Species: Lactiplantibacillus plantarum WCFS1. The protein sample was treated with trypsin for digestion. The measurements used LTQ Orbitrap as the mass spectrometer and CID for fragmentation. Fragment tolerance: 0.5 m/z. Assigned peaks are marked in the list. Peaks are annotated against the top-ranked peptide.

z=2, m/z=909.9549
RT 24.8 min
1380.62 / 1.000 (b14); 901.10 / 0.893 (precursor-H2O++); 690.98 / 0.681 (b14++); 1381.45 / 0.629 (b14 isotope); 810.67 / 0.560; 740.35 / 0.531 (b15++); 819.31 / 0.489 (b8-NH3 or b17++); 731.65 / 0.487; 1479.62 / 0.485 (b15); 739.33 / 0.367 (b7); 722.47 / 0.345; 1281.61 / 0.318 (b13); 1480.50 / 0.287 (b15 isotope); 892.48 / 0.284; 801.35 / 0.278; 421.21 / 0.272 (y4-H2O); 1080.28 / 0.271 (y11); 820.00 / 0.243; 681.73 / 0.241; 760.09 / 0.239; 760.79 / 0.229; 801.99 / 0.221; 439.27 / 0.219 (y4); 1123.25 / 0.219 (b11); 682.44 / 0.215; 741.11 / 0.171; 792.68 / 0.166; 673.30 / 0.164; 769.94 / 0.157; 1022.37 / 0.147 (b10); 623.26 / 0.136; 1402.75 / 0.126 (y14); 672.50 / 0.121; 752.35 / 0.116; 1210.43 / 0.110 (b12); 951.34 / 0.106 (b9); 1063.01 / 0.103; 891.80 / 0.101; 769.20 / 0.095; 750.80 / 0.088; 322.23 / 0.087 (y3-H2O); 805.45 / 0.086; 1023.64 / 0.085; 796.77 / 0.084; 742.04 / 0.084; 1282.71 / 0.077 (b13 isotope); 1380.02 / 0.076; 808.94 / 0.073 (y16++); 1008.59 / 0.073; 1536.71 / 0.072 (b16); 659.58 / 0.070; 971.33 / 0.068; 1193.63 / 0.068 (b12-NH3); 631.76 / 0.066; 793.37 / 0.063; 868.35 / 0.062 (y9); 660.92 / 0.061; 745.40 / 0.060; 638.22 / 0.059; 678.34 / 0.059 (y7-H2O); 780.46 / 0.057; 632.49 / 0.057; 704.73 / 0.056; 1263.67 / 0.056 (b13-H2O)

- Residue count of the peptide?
  A total of 18 residues.

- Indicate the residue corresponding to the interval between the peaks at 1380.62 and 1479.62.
  A gap of 99.00 fits valine (V), residue mass 99.07.

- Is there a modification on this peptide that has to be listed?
  The answer is no.

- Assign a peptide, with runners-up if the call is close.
  TTTIHNAPDATSAVVGTY (confident, 99%)

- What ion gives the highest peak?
  For m/z 1380.62, the assignment is b14: the first 14 residues (TTTIHNAPDATSAV), charge 1+.

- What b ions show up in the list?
  b7, b9, b10, b11, b12, b13, b14, b15 and b16.